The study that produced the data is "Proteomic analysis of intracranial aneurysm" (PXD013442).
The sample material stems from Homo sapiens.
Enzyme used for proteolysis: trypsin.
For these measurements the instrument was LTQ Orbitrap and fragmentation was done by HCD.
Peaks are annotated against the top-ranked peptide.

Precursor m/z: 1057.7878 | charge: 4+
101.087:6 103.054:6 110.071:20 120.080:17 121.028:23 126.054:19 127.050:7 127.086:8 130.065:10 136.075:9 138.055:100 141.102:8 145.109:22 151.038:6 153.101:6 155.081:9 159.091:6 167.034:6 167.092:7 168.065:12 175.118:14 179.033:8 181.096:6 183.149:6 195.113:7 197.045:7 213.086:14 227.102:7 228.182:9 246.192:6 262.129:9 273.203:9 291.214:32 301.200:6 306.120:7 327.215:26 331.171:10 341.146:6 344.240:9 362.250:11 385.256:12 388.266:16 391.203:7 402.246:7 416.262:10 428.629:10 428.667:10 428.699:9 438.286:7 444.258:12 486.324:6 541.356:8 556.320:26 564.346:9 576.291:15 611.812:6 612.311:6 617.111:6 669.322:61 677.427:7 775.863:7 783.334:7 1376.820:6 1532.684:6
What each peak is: 110.071 = imm. H | 145.109 = whole tag | 175.118 = y1 | 273.203 = b1 | 327.215 = b2-NH3 | 341.146 = PDAG internal | 344.240 = b2 | 385.256 = y3 | 541.356 = y4 | 556.320 = b4 | 576.291 = b10 2+ | 611.812 = b11 2+ | 612.311 = b11 2+ M+1 | 669.322 = b12 2+ | 1532.684 = b14-NH3
Candidate sequences:
* [iTRAQ4plex]-KAPDAGGC[Carbamidomethyl]LHADPDLGVLC[Carbamidomethyl]PTGC[Carbamidomethyl]QLQEALLQQERPIR (fairly high)
Modifications: an iTRAQ 4-plex tag on the N-terminus, carbamidomethylation on C8, carbamidomethylation on C19 and carbamidomethylation on C23
Chemical formula: C176[13C]3H295N54[15N]O57S3
Calculated mass: 4227.1109 Da
Precursor error: +2.6 ppm
Explained intensity: 31%
Bonds covered: 9 of 36
Residues the ladder does not order: P3-D4, A5-H10, P13-E33, P35-I36